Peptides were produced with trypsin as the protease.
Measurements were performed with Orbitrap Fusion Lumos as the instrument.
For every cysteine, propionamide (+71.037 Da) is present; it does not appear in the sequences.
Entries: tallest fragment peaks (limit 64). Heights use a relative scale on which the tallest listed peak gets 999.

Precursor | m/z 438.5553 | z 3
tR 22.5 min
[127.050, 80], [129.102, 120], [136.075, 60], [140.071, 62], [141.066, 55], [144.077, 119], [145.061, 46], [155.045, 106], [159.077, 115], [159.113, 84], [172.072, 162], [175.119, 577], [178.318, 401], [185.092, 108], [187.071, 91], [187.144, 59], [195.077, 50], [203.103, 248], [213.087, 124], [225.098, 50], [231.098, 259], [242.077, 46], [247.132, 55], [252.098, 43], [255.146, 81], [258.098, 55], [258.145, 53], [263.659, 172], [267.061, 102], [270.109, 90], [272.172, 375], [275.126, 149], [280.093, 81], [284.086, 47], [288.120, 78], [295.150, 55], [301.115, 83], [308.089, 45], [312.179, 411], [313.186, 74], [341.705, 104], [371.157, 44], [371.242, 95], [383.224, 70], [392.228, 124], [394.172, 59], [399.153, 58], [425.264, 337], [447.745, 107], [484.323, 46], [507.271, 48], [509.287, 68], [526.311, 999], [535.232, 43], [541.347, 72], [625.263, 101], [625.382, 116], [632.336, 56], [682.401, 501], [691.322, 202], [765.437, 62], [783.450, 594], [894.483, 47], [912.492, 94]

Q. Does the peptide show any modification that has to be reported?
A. Negative.

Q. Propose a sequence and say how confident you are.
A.
#1 NGETETGVTLHR (0.99)

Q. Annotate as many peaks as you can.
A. 141.066 = internal TG-H2O, 144.077 = a2, 155.045 = b2-NH3, 159.077 = internal TG, 172.072 = b2, 175.119 = y1, 187.071 = internal GE, 203.103 = internal ET-CO, 213.087 = internal ET-H2O, 231.098 = internal ET, 255.146 = y4-NH3 2+, 258.145 = internal TGV, 263.659 = y4 2+, 270.109 = internal GET-H2O, 284.086 = b3-NH3, 288.120 = internal GET, 295.150 = y2-NH3, 301.115 = b3, 312.179 = y2, 341.705 = y6 2+, 383.224 = y7-H2O 2+, 392.228 = y7 2+, 425.264 = y3, 447.745 = y8-H2O 2+, 507.271 = y9 2+, 509.287 = y4-NH3, 526.311 = y4, 625.382 = y5, 682.401 = y6, 765.437 = y7-H2O, 783.450 = y7, 894.483 = y8-H2O, 912.492 = y8

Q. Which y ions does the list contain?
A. y1, y2, y3, y4, y5, y6, y7, y8 and y9.

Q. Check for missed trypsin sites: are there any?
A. Missed sites: 0.

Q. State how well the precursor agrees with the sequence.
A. +5.3 ppm, based on a calculated m/z of 438.5530.